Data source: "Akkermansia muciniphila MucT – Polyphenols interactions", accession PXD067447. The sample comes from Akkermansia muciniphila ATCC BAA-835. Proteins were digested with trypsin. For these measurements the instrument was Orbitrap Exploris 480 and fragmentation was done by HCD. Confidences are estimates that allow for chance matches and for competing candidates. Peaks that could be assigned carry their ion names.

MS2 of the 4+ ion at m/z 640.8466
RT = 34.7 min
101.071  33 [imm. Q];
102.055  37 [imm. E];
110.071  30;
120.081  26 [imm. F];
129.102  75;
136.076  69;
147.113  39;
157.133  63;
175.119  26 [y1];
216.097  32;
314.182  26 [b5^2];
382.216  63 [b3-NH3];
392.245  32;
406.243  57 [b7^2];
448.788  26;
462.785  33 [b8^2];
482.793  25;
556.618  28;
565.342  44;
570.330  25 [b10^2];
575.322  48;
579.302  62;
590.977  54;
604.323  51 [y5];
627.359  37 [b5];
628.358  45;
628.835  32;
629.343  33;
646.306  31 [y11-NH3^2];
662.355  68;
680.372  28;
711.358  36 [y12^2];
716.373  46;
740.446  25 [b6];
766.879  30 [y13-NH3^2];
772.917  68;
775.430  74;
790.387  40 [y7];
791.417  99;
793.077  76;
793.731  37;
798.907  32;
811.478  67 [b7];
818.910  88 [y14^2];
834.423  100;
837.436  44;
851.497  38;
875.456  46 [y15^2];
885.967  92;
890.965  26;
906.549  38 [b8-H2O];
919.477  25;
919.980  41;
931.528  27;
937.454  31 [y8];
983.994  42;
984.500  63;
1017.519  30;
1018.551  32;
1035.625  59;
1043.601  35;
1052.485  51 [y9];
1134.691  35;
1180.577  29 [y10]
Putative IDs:
* KRNLDLALSQIQKDFGENAIMR (99%)
Formula: C110H186N34O34S
Bond coverage: 11 of 21
Protein's organism: Akkermansia muciniphila
Order not fixed by the main ion series: K1-D5, S9-Q10, I11-Q12, G16-E17, N18-M21